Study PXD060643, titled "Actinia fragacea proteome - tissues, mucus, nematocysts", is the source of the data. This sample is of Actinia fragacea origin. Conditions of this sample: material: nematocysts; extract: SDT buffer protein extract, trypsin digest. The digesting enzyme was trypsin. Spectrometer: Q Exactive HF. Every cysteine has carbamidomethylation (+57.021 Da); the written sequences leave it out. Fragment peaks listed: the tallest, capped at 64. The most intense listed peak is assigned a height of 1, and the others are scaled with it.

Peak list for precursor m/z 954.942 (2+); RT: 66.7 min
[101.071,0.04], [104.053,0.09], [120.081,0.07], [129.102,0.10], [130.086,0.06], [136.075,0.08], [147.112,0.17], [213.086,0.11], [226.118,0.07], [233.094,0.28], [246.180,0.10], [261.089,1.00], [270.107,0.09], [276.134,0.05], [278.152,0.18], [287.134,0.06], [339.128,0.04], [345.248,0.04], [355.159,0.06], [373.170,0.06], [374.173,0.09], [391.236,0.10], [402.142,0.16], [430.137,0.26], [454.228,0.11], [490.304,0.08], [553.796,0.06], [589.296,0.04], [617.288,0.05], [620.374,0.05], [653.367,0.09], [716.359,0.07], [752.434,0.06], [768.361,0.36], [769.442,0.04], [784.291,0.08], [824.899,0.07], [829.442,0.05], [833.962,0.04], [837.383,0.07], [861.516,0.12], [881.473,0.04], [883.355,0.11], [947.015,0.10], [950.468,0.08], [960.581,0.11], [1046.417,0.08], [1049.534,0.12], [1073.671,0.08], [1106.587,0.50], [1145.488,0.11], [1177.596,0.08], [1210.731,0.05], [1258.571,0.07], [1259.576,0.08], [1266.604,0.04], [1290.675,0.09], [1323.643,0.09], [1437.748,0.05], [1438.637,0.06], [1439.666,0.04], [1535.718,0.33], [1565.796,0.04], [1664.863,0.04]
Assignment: none found
Observed mass: 1907.869 Da